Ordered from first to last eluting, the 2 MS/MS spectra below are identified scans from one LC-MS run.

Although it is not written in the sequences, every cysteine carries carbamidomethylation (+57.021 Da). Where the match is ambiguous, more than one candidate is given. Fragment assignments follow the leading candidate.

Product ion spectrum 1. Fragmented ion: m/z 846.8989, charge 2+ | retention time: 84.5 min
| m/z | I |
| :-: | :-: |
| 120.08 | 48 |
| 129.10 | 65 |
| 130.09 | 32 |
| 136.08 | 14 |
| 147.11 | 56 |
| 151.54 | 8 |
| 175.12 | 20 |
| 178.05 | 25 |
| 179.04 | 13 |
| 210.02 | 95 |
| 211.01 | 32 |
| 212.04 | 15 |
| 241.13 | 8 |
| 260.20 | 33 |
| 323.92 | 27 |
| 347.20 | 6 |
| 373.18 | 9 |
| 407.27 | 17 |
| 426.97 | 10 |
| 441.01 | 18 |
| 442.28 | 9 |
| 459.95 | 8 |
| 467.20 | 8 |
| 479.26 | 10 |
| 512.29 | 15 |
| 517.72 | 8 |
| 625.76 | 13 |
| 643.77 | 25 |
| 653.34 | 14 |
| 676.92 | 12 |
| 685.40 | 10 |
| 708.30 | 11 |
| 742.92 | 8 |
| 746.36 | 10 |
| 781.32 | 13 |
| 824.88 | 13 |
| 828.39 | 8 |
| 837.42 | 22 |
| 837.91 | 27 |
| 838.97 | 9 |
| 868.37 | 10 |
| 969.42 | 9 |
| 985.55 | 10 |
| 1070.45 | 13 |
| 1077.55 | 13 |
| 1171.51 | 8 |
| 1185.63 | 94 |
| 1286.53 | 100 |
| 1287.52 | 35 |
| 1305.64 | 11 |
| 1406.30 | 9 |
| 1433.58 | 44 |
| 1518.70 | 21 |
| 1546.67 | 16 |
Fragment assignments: y(1) 147.11, y(2) 260.20, y(3) 407.27, b(3) 373.18, b(7) 781.32, b(8) 868.37, b(9) 969.42, b(10) 1070.45, b(11) 1171.51, b(12) 1286.53, b(12)^2 643.77, b(13) 1433.58, b(14) 1546.67, y(1)-18 129.10, y(1)-17 130.09, b(2)-17 241.13, b(13)-18^2 708.30, prec-18^2 837.91, imm(F) 120.08, imm(Y) 136.08
Sequence: TRDMGGYSTTTDFIK
Match probability: 99%
Order not shown by the fragments: T1-D3, M4-Y7

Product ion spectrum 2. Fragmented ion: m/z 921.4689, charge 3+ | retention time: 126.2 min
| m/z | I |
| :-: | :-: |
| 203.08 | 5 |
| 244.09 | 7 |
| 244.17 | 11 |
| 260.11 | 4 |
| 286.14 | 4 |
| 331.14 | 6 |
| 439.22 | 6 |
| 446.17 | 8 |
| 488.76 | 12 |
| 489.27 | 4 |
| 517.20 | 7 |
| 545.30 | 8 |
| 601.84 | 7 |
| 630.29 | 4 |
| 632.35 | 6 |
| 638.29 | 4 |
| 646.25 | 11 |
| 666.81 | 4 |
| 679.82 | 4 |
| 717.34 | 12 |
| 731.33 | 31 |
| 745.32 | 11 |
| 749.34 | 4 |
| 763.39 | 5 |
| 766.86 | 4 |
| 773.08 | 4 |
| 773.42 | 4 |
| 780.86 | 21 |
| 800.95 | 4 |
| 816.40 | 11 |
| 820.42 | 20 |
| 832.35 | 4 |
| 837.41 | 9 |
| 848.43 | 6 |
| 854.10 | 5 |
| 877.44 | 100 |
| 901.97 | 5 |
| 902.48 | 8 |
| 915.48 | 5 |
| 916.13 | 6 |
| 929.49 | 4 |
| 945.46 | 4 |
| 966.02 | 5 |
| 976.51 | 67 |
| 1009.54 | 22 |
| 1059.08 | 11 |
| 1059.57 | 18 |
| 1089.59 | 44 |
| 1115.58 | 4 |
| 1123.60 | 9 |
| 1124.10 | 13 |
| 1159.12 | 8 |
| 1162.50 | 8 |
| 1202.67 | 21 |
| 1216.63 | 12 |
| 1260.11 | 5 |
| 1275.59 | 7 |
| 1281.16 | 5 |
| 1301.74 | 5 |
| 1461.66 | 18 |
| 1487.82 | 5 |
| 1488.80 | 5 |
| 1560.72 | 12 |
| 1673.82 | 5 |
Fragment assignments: y(2) 244.17, y(5) 632.35, y(6) 763.39, y(7) 820.42, y(8) 877.44, y(8)^2 439.22, y(9) 976.51, y(9)^2 488.76, y(10) 1089.59, y(10)^2 545.30, y(11) 1202.67, y(11)^2 601.84, y(12) 1301.74, y(15)^2 800.95, y(17)^2 901.97, y(18)^2 966.02, y(19)^2 1009.54, y(20)^2 1059.08, y(21)^2 1123.60, y(22)^2 1159.12, y(23)^2 1216.63, y(24)^3 854.10, b(2) 203.08, b(3) 331.14, b(4) 446.17, b(5) 517.20, b(6) 646.25, b(7) 745.32, b(8) 832.35, b(11) 1162.50, b(12) 1275.59, b(12)^2 638.29, b(13)^2 666.81, b(14) 1461.66, b(14)^2 731.33, b(15) 1560.72, b(15)^2 780.86, b(16)^2 837.41, b(24)^2 1260.11, int. QD 244.09, int. MQ 260.11, int. DIG 286.14, y(17)^2+i 902.48, y(20)^2+i 1059.57, y(21)^2+i 1124.10
Sequence: AMQDAEVSKSDIGEVILVGGMTRMPK
Match probability: 99%
Order not shown by the fragments: A1-M2, S10-D11, T22-M24, P25-K26

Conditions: The study's record names Homo sapiens and Mus musculus. Proteins were subjected to digestion with trypsin. Acquisition was done on Q Exactive.